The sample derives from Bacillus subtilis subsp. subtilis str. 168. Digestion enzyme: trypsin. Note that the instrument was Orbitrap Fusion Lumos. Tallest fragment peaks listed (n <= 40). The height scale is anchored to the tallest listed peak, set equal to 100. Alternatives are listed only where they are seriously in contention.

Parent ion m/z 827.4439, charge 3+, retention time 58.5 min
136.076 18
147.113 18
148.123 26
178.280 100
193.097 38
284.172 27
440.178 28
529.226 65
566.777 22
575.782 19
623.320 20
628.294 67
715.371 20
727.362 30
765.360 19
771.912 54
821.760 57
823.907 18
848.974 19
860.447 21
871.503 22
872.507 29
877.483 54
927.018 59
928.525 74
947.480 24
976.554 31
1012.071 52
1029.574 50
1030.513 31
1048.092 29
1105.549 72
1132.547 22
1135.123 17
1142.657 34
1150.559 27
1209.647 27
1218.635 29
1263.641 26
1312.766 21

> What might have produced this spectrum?
DPSSAAVVGGQQAGLLTGPLYTIHK 99%

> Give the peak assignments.
136.076,immonium Y
147.113,y1
284.172,y2
440.178,b5-H2O
529.226,b6
628.294,b7
727.362,b8
821.760,precursor-NH3(3+)
848.974,y16(2+)
871.503,y7
877.483,y17(2+)
927.018,y18(2+)
928.525,y8
976.554,y19(2+)
1012.071,y20(2+)
1029.574,y9
1142.657,y10
1150.559,b13-H2O
1312.766,y12
Likely interfering peptide: KGDFM(+15.99)GILNGTIIGTSENQLSAAK, charge 3, m/z 827.76; its peaks: b7 765.360, y8 860.447, y9 947.480, y11 1105.549, y12 1218.635, b12 1263.641